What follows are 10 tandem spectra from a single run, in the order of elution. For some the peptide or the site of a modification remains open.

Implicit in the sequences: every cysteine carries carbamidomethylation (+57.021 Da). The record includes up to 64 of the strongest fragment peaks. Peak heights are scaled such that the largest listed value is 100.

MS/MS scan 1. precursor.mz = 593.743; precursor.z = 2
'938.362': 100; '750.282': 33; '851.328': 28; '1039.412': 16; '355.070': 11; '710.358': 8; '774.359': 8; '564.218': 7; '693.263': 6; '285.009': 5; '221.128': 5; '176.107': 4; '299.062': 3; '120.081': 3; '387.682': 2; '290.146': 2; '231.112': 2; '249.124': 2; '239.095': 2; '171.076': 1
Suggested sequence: FTSTGQ[+0.9840]CNDR [95%]
Annotation:
290.146  y2
564.218  y4
693.263  y5
750.282  y6
851.328  y7
938.362  y8
1039.412  y9
249.124  b2
231.112  b2-18
221.128  a2
120.081  immonium F

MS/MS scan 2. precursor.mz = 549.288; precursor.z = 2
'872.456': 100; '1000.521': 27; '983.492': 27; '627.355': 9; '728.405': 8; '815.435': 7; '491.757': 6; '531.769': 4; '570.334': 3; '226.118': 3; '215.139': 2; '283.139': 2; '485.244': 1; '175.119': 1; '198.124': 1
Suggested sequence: PQGSTGPQGIR [99%]
Annotation:
175.119  y1
570.334  y5
627.355  y6
728.405  y7
815.435  y8
872.456  y9
1000.521  y10
226.118  b2
283.139  b3
983.492  y10-17
491.757  y10-18^2
198.124  a2

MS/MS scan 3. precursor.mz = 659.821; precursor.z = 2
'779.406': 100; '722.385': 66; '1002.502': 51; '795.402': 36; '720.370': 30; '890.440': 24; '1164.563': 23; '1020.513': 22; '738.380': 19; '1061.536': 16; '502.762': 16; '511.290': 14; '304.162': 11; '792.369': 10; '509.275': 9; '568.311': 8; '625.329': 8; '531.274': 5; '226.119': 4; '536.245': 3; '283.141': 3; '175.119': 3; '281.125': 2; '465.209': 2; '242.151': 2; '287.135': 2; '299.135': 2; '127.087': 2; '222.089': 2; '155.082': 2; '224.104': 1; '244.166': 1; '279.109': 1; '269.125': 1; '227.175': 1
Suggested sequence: GPSGPQGP[+15.9949]GGPP[+15.9949]GPK [45%] or GPSGP[+15.9949]QGPGGPP[+15.9949]GPK [25%]
The fragments leave the site open.
Annotation (top candidate):
244.166  y2
511.290  y5
568.311  y6
625.329  y7
738.380  y8
795.402  y9
1020.513  y11
1164.563  y13
155.082  b2
299.135  b4
224.104  b3-18
281.125  b4-18
127.087  a2
283.141  int(GPQ)

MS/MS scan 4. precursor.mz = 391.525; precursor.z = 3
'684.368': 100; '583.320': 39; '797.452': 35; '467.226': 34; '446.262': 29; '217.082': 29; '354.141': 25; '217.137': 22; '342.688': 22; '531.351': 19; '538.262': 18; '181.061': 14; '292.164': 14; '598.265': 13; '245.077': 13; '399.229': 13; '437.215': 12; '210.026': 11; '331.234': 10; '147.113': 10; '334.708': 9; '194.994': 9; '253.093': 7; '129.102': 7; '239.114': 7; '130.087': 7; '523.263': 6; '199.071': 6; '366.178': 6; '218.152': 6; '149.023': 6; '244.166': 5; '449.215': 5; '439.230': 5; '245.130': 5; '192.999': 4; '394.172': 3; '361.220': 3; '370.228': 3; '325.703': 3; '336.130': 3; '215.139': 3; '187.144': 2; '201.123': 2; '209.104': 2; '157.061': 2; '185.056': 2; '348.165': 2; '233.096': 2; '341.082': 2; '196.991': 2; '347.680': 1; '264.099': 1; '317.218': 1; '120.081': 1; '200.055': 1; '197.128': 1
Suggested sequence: DEMLTHDIAK [99%]
Annotation:
147.113  y1
218.152  y2
331.234  y3
446.262  y4
583.320  y5
292.164  y5^2
684.368  y6
342.688  y6^2
797.452  y7
399.229  y7^2
245.077  b2
129.102  y1-18
130.087  y1-17
201.123  y2-17
217.082  a2
187.144  int(LT-28)
197.128  int(LT-18)
215.139  int(LT)
217.137  int(ML-28)
239.114  int(TH)
245.130  int(ML)
253.093  int(HD)
336.130  int(THD-18)
354.141  int(THD)
366.178  int(HDI)
437.215  int(HDIA)
467.226  int(LTHD)

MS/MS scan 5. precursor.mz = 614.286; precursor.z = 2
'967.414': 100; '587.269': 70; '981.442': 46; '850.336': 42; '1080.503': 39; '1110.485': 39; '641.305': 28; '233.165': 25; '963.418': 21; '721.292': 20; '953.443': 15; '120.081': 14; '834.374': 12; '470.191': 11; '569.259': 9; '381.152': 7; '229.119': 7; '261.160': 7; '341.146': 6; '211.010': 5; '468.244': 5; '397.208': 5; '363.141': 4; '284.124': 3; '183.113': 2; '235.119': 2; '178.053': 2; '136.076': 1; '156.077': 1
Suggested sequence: FLNEHPGGEEV [99%]
Annotation:
587.269  y6
967.414  y9
1080.503  y10
261.160  b2
641.305  b5
981.442  b9
1110.485  b10
229.119  y2-18
569.259  y6-18
233.165  a2
953.443  a9
235.119  int(HP)
341.146  int(PGGE)
363.141  int(NEH-18)
381.152  int(NEH)
470.191  int(PGGEE)
120.081  immonium F

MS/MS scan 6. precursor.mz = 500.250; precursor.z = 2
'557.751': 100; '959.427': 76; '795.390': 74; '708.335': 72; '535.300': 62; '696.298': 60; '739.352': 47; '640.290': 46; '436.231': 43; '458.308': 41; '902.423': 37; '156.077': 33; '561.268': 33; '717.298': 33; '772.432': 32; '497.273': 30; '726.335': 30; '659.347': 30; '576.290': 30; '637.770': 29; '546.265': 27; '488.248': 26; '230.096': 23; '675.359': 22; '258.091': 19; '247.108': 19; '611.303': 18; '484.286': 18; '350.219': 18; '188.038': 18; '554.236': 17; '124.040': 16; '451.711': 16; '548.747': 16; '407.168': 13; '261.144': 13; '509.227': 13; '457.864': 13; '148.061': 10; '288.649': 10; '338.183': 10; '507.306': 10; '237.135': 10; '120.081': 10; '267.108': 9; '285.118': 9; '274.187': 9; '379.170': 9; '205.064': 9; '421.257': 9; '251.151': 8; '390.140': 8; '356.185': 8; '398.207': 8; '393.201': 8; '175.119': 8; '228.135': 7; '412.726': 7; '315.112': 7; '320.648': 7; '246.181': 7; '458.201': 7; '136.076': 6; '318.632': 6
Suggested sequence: GM[+15.9949]NALHVLE [75%]
Annotation:
148.061  y1
261.144  y2
497.273  y4
205.064  b2
390.140  b4
640.290  b6
320.648  b6^2
739.352  b7
576.290  b6-64
675.359  b7-64

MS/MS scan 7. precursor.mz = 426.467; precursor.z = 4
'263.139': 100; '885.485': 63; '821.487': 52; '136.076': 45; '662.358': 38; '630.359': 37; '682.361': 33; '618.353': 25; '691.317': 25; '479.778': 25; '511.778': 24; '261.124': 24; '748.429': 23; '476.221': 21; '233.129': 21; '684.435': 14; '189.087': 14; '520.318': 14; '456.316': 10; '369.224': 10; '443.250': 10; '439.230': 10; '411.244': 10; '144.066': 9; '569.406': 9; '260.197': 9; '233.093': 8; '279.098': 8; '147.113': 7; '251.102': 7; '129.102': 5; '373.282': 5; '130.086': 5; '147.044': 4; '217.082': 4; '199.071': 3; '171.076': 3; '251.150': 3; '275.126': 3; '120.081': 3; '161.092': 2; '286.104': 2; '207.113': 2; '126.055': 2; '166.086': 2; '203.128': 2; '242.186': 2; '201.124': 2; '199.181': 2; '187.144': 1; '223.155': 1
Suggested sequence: YN[+0.9840]TSTLHHDIM[+15.9949]LLK [90%]
Annotation:
147.113  y1
260.197  y2
373.282  y3
187.144  y3^2
520.318  y4
748.429  y6
885.485  y7
443.250  y7^2
511.778  y8^2
662.358  y11^2
279.098  b2
129.102  y1-18
130.086  y1-17
242.186  y2-18
456.316  y4-64
569.406  y5-64
821.487  y7-64
479.778  y8-64^2
630.359  y11-64^2
251.102  a2
439.230  int(STLH)
136.076  immonium Y

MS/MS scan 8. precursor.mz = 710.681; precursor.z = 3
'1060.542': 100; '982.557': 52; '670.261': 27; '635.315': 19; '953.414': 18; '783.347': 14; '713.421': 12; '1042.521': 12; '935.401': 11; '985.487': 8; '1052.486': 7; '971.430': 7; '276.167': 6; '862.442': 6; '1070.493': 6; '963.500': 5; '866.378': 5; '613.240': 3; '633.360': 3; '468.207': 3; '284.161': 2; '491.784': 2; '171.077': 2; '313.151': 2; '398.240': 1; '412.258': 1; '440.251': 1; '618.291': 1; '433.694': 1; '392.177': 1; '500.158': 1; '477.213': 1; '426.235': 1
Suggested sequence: HCSDLGLTSVPTNIPFDTR [99%]
Annotation:
276.167  y2
635.315  y5
862.442  y7
1060.542  y9
500.158  b4
613.240  b5
670.261  b6
783.347  b7
392.177  b7^2
971.430  b9
1070.493  b10
618.291  y5-17
866.378  b8-18
433.694  b8-18^2
953.414  b9-18
477.213  b9-18^2
1052.486  b10-18
284.161  int(SVP)
313.151  int(PTN)
426.235  int(PTNI)

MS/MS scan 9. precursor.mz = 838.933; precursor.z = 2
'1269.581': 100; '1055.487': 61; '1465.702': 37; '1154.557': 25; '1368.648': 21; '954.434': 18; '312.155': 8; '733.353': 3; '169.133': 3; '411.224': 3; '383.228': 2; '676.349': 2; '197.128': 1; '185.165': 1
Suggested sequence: VLPVNVTDYCQ[+0.9840]LVR [75%]
Annotation:
676.349  y5
954.434  y7
1055.487  y8
1154.557  y9
185.165  a2

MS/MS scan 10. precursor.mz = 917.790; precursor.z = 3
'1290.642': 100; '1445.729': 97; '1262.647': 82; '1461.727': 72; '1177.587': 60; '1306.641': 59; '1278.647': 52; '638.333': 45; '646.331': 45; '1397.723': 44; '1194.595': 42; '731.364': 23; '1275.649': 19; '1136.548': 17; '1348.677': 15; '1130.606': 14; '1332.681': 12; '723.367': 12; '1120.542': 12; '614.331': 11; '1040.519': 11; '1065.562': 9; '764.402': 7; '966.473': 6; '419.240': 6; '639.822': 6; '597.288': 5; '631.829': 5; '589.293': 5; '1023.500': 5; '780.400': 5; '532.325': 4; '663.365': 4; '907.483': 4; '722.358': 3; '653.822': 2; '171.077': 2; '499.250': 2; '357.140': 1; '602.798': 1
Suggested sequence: GP[+15.9949]P[+15.9949]GRP[+15.9949]GLP[+15.9949]GADGLP[+15.9949]GPP[+15.9949]GTMLMLPFR [35%]
Annotation:
419.240  y3
532.325  y4
663.365  y5
907.483  y7
1065.562  y9
1275.649  y11
638.333  y11^2
1332.681  y12
1445.729  y13
723.367  y13^2
171.077  b2
780.400  b8
1306.641  b14
653.822  b14^2
1278.647  a14
357.140  int(P[+15.9949]GAD)

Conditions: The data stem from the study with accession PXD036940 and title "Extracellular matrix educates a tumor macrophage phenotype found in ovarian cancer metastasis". The origin of the sample is Homo sapiens. Decellularized tissue sections; ECM enriched, solubilized in 8 M urea, reduced, alkylated, Lys-C and trypsin digested; label-free nanoUPLC-MS/MS (Orbitrap), Mascot search. The protein sample was treated with trypsin for digestion. Spectra from Q Exactive.